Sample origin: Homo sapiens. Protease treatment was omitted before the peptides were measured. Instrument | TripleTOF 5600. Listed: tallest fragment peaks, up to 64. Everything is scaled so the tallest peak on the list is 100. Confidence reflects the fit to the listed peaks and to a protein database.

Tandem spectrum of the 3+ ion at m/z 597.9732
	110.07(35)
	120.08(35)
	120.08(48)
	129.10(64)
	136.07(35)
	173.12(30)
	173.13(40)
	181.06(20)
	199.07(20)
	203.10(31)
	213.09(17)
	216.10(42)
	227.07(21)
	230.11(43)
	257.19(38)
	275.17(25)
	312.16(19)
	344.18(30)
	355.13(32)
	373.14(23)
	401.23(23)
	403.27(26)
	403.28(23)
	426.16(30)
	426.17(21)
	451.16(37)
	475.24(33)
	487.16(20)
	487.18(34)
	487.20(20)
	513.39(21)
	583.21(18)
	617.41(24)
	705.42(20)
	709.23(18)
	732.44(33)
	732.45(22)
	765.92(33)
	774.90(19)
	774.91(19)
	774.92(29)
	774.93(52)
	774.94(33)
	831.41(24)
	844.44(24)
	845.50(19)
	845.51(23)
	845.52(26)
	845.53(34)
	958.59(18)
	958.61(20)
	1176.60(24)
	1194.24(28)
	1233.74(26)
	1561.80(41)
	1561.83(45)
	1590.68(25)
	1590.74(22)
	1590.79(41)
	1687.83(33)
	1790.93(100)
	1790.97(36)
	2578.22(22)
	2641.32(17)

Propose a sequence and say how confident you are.
NEEENAFILDTLKKQ (99%)

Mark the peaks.
ion	m/z
imm(F)	120.08
a2+	216.10
y13-H2O++	765.92
y6+	732.44
b3-H2O+	355.13
y13++	774.92
y3+	403.27
y2+	275.17
y5+	617.41
b3+	373.14
y7+	845.51
b2-NH3+	227.07
y8+	958.59